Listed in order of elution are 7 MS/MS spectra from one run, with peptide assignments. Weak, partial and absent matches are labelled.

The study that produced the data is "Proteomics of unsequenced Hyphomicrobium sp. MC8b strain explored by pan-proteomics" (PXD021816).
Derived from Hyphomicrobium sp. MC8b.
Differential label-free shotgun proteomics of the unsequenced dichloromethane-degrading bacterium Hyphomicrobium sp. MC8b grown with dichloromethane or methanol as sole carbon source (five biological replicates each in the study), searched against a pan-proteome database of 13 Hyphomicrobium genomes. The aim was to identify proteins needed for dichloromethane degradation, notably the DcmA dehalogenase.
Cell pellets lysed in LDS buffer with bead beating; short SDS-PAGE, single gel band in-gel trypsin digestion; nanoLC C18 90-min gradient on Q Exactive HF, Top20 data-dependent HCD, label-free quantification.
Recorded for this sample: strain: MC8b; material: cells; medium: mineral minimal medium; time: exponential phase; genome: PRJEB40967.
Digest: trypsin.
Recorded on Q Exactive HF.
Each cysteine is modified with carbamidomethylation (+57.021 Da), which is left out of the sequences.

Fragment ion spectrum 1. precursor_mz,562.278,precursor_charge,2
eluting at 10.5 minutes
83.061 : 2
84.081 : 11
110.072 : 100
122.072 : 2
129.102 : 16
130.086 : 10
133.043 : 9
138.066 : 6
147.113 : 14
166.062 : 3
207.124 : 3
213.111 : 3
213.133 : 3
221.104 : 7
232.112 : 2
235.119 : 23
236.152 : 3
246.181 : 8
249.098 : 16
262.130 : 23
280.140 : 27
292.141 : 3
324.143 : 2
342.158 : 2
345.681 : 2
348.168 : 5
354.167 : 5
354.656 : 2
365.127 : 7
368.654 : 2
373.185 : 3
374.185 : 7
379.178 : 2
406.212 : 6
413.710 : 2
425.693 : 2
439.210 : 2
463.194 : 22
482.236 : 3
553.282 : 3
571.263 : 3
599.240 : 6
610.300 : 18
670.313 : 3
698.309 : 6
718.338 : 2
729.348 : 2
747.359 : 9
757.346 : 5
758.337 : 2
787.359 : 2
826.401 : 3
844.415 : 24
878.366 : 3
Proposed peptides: {"(+42.01)-M(+15.99)LSINTCVK": "very low"}
What each peak is:
83.061 : 2 [unknown]
84.081 : 11 [imm K-NH3]
110.072 : 100 [unknown]
122.072 : 2 [unknown]
129.102 : 16 [y1-H2O]
130.086 : 10 [y1-NH3]
133.043 : 9 [imm C(cam)]
138.066 : 6 [unknown]
147.113 : 14 [y1]
166.062 : 3 [unknown]
207.124 : 3 [unknown]
213.111 : 3 [unknown]
213.133 : 3 [unknown]
221.104 : 7 [unknown]
232.112 : 2 [unknown]
235.119 : 23 [unknown]
236.152 : 3 [unknown]
246.181 : 8 [y2]
249.098 : 16 [unknown]
262.130 : 23 [unknown]
280.140 : 27 [unknown]
292.141 : 3 [unknown]
324.143 : 2 [unknown]
342.158 : 2 [unknown]
345.681 : 2 [unknown]
348.168 : 5 [unknown]
354.167 : 5 [unknown]
354.656 : 2 [unknown]
365.127 : 7 [unknown]
368.654 : 2 [unknown]
373.185 : 3 [unknown]
374.185 : 7 [unknown]
379.178 : 2 [unknown]
406.212 : 6 [y3]
413.710 : 2 [unknown]
425.693 : 2 [unknown]
439.210 : 2 [unknown]
463.194 : 22 [unknown]
482.236 : 3 [unknown]
553.282 : 3 [precursor-H2O++]
571.263 : 3 [unknown]
599.240 : 6 [unknown]
610.300 : 18 [unknown]
670.313 : 3 [unknown]
698.309 : 6 [unknown]
718.338 : 2 [b6]
729.348 : 2 [unknown]
747.359 : 9 [unknown]
757.346 : 5 [unknown]
758.337 : 2 [unknown]
787.359 : 2 [unknown]
826.401 : 3 [unknown]
844.415 : 24 [unknown]
878.366 : 3 [b7]

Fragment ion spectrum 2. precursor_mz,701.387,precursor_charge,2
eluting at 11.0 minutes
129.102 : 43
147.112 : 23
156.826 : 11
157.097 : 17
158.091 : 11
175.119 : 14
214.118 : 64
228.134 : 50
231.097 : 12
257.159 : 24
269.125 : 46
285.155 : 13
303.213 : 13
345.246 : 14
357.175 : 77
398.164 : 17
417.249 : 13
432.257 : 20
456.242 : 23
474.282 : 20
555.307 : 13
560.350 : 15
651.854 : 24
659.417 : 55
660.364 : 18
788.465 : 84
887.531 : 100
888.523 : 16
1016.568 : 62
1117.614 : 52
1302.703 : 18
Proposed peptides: {"VGGATEVEVKERK": "high"}
Modifications: none | Chemical formula: C59H104N18O21 | Matched intensity: 65% | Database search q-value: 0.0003
What each peak is:
129.102 : 43 [a2]
147.112 : 23 [y1]
156.826 : 11 [unknown]
157.097 : 17 [b2]
158.091 : 11 [unknown]
175.119 : 14 [unknown]
214.118 : 64 [b3]
228.134 : 50 [unknown]
231.097 : 12 [int. TE]
257.159 : 24 [a4]
269.125 : 46 [unknown]
285.155 : 13 [b4]
303.213 : 13 [y2]
345.246 : 14 [unknown]
357.175 : 77 [unknown]
398.164 : 17 [unknown]
417.249 : 13 [unknown]
432.257 : 20 [y3]
456.242 : 23 [unknown]
474.282 : 20 [unknown]
555.307 : 13 [unknown]
560.350 : 15 [y4]
651.854 : 24 [y12++]
659.417 : 55 [y5]
660.364 : 18 [unknown]
788.465 : 84 [y6]
887.531 : 100 [y7]
888.523 : 16 [unknown]
1016.568 : 62 [y8]
1117.614 : 52 [y9]
1302.703 : 18 [y12]

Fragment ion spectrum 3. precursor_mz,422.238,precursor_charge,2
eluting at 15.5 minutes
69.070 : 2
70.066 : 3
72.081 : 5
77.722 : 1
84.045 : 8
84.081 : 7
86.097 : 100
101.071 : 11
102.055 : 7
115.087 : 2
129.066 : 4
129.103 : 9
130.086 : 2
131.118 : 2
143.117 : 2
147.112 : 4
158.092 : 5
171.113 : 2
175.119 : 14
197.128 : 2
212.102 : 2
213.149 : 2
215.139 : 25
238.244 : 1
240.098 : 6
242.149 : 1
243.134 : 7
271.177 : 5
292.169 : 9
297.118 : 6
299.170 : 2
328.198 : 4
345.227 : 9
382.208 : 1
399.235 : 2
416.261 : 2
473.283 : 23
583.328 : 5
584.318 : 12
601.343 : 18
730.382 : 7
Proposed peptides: {"IEQGAGLR": "high"}
Modifications: none | Chemical formula: C35H62N12O12 | Matched intensity: 79% | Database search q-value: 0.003
What each peak is:
69.070 : 2 [unknown]
70.066 : 3 [unknown]
72.081 : 5 [unknown]
77.722 : 1 [unknown]
84.045 : 8 [imm E-H2O]
84.081 : 7 [unknown]
86.097 : 100 [imm L/I]
101.071 : 11 [imm Q]
102.055 : 7 [imm E]
115.087 : 2 [unknown]
129.066 : 4 [int. GA]
129.103 : 9 [unknown]
130.086 : 2 [unknown]
131.118 : 2 [unknown]
143.117 : 2 [int. GL-CO]
147.112 : 4 [unknown]
158.092 : 5 [y1-NH3]
171.113 : 2 [int. GL]
175.119 : 14 [y1]
197.128 : 2 [unknown]
212.102 : 2 [unknown]
213.149 : 2 [unknown]
215.139 : 25 [a2]
238.244 : 1 [unknown]
240.098 : 6 [unknown]
242.149 : 1 [int. AGL]
243.134 : 7 [b2]
271.177 : 5 [y2-NH3]
292.169 : 9 [unknown]
297.118 : 6 [unknown]
299.170 : 2 [int. GAGL]
328.198 : 4 [y3-NH3]
345.227 : 9 [y3]
382.208 : 1 [unknown]
399.235 : 2 [y4-NH3]
416.261 : 2 [y4]
473.283 : 23 [y5]
583.328 : 5 [unknown]
584.318 : 12 [y6-NH3]
601.343 : 18 [y6]
730.382 : 7 [y7]

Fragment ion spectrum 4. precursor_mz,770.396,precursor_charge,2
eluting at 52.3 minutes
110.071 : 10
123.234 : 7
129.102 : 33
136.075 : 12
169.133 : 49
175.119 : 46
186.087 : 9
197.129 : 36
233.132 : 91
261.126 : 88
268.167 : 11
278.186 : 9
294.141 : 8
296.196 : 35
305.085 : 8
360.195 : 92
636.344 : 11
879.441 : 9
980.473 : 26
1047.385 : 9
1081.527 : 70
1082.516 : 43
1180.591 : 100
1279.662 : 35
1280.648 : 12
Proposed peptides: {"M(+15.99)LVVTTNEIQGYR": "high"}
Modifications: oxidation on M1 | Chemical formula: C66H110N18O22S | Matched intensity: 76% | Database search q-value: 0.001
What each peak is:
110.071 : 10 [unknown]
123.234 : 7 [unknown]
129.102 : 33 [unknown]
136.075 : 12 [imm Y]
169.133 : 49 [unknown]
175.119 : 46 [y1]
186.087 : 9 [int. QG]
197.129 : 36 [b2-CH4SO]
233.132 : 91 [a2]
261.126 : 88 [b2]
268.167 : 11 [unknown]
278.186 : 9 [unknown]
294.141 : 8 [unknown]
296.196 : 35 [b3-CH4SO]
305.085 : 8 [unknown]
360.195 : 92 [b3]
636.344 : 11 [y5]
879.441 : 9 [unknown]
980.473 : 26 [y8]
1047.385 : 9 [unknown]
1081.527 : 70 [y9]
1082.516 : 43 [unknown]
1180.591 : 100 [y10]
1279.662 : 35 [y11]
1280.648 : 12 [unknown]

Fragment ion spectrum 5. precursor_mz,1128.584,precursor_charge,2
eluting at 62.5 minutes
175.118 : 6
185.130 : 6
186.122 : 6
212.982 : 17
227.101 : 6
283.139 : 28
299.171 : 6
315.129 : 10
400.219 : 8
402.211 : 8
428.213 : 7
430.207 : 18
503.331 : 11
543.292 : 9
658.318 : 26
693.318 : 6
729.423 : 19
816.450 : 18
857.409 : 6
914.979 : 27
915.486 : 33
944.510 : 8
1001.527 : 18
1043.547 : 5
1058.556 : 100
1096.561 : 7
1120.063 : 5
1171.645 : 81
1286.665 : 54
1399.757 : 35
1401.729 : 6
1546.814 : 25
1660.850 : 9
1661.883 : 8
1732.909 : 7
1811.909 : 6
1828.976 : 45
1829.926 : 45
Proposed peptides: {"LAGGEPANFLDIGGGASPERVTK": "high"}
Modifications: none | Chemical formula: C98H158N28O33 | Matched intensity: 84% | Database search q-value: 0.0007
What each peak is:
175.118 : 6 [unknown]
185.130 : 6 [b2]
186.122 : 6 [unknown]
212.982 : 17 [unknown]
227.101 : 6 [int. EP]
283.139 : 28 [int. PAN]
299.171 : 6 [b4]
315.129 : 10 [int. AGGE]
400.219 : 8 [a5]
402.211 : 8 [unknown]
428.213 : 7 [b5]
430.207 : 18 [int. PANF]
503.331 : 11 [y4]
543.292 : 9 [int. PANFL]
658.318 : 26 [int. PANFLD]
693.318 : 6 [b8-NH3]
729.423 : 19 [y6]
816.450 : 18 [y7]
857.409 : 6 [b9]
914.979 : 27 [y18++]
915.486 : 33 [y18++ iso1]
944.510 : 8 [y9]
1001.527 : 18 [y10]
1043.547 : 5 [unknown]
1058.556 : 100 [y11]
1096.561 : 7 [unknown]
1120.063 : 5 [precursor-NH3++]
1171.645 : 81 [y12]
1286.665 : 54 [y13]
1399.757 : 35 [y14]
1401.729 : 6 [unknown]
1546.814 : 25 [y15]
1660.850 : 9 [y16]
1661.883 : 8 [unknown]
1732.909 : 7 [unknown]
1811.909 : 6 [y18-NH3]
1828.976 : 45 [y18]
1829.926 : 45 [unknown]

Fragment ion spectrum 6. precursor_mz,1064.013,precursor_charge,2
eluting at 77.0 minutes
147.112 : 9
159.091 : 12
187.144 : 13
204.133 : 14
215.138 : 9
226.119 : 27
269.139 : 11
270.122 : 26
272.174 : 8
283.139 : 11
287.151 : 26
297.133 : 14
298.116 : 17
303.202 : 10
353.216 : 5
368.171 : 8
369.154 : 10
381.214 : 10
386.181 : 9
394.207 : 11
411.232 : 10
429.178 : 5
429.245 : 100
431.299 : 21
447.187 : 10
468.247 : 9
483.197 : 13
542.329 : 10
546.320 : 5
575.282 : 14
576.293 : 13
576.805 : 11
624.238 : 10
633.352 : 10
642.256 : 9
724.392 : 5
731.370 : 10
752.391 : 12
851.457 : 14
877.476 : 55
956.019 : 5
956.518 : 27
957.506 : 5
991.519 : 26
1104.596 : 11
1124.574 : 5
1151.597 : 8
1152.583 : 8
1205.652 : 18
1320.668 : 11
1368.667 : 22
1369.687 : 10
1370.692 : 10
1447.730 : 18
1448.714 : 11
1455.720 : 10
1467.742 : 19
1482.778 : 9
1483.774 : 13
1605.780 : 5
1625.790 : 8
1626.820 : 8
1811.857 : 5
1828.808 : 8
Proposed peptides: not identified

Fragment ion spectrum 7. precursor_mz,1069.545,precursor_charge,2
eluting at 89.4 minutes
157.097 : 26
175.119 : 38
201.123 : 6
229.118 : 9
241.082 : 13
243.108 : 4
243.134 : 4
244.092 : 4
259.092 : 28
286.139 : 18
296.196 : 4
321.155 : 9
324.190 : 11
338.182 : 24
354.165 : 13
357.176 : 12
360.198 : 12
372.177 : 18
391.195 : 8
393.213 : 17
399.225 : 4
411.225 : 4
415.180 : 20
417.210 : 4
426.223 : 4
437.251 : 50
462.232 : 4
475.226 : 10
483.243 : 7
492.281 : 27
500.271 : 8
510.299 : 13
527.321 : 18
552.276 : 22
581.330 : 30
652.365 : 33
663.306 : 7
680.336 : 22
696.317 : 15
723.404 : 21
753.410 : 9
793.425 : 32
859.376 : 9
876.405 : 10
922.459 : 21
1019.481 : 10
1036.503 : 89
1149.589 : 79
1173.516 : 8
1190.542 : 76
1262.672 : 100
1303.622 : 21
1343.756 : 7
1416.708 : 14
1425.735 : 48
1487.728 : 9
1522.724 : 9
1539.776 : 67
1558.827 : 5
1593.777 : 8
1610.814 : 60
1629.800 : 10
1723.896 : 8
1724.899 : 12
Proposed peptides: {"GVEELANYLINEIQDVYR": "high"}
Modifications: none | Chemical formula: C95H148N24O32 | Matched intensity: 70% | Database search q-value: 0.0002
What each peak is:
157.097 : 26 [b2]
175.119 : 38 [y1]
201.123 : 6 [int. VE-CO]
229.118 : 9 [int. VE]
241.082 : 13 [int. EE-H2O]
243.108 : 4 [unknown]
243.134 : 4 [int. EL]
244.092 : 4 [int. NE]
259.092 : 28 [int. EE]
286.139 : 18 [b3]
296.196 : 4 [unknown]
321.155 : 9 [y2-NH3]
324.190 : 11 [unknown]
338.182 : 24 [y2]
354.165 : 13 [int. EEL-H2O]
357.176 : 12 [int. INE]
360.198 : 12 [unknown]
372.177 : 18 [int. EEL]
391.195 : 8 [int. NYL]
393.213 : 17 [unknown]
399.225 : 4 [unknown]
411.225 : 4 [unknown]
415.180 : 20 [b4]
417.210 : 4 [unknown]
426.223 : 4 [unknown]
437.251 : 50 [y3]
462.232 : 4 [int. LANY]
475.226 : 10 [unknown]
483.243 : 7 [unknown]
492.281 : 27 [unknown]
500.271 : 8 [unknown]
510.299 : 13 [unknown]
527.321 : 18 [unknown]
552.276 : 22 [y4]
581.330 : 30 [unknown]
652.365 : 33 [unknown]
663.306 : 7 [y5-NH3]
680.336 : 22 [y5]
696.317 : 15 [b7-NH3]
723.404 : 21 [unknown]
753.410 : 9 [unknown]
793.425 : 32 [y6]
859.376 : 9 [b8-NH3]
876.405 : 10 [b8]
922.459 : 21 [y7]
1019.481 : 10 [y8-NH3]
1036.503 : 89 [y8]
1149.589 : 79 [y9]
1173.516 : 8 [unknown]
1190.542 : 76 [unknown]
1262.672 : 100 [y10]
1303.622 : 21 [unknown]
1343.756 : 7 [unknown]
1416.708 : 14 [unknown]
1425.735 : 48 [y11]
1487.728 : 9 [unknown]
1522.724 : 9 [unknown]
1539.776 : 67 [y12]
1558.827 : 5 [unknown]
1593.777 : 8 [y13-NH3]
1610.814 : 60 [y13]
1629.800 : 10 [unknown]
1723.896 : 8 [y14]
1724.899 : 12 [y14 iso1]